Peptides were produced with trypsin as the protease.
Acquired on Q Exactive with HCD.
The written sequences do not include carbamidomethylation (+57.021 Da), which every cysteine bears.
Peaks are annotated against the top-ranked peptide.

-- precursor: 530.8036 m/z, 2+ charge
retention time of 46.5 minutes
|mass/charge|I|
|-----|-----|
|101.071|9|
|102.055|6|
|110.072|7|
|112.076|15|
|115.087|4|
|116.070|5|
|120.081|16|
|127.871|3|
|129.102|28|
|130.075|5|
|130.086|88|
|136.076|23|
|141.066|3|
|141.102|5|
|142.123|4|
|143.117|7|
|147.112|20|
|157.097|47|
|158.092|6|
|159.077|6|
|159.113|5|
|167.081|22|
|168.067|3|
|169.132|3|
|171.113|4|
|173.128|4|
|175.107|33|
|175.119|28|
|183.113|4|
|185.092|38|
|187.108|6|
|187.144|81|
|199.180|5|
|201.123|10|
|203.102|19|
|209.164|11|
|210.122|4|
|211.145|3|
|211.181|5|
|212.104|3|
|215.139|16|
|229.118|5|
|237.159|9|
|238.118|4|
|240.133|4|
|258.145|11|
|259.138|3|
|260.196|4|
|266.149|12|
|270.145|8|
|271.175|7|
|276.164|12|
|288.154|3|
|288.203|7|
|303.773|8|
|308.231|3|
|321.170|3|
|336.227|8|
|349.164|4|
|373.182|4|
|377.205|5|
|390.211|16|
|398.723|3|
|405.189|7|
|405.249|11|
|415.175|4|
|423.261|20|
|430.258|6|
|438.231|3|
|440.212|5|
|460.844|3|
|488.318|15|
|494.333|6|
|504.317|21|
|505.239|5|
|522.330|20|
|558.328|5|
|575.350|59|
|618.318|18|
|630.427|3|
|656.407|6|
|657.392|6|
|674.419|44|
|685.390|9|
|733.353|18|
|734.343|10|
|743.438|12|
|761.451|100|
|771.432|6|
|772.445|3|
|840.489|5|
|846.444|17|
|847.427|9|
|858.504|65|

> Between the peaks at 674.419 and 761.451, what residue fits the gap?
The step is 87.032; serine (S) has residue mass 87.032 and matches it.

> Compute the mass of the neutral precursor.
First m/z − 1.00728, then × 2: 1059.593 Da.

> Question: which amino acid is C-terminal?
R, arginine.

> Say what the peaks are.
y(1) +R 175.119
y(2) +I 288.203
y(4) +SL 488.318
y(5) +S 575.350
y(6) +V 674.419
y(7) +S 761.451
y(8) +P 858.504
b(2) +TT 203.102
y(1)-NH3 158.092
y(2)-NH3 271.175
y(5)-NH3 558.328
y(6)-H2O 656.407
y(6)-NH3 657.392
y(7)-H2O 743.438
y(8)-H2O 840.489
b(2)-H2O 185.092
a(2) 175.107
SSL-H2O internal 270.145
SSL internal 288.154

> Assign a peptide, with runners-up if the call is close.
1) TTPSVSSLIR: 99%

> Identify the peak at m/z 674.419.
That's y(6) at m/z 674.419, in other words the last 6 residues (VSSLIR), charge 1+.

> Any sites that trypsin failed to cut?
Missed cleavages: none.

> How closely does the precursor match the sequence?
The error is +0.2 ppm, given a calculated m/z of 530.8035.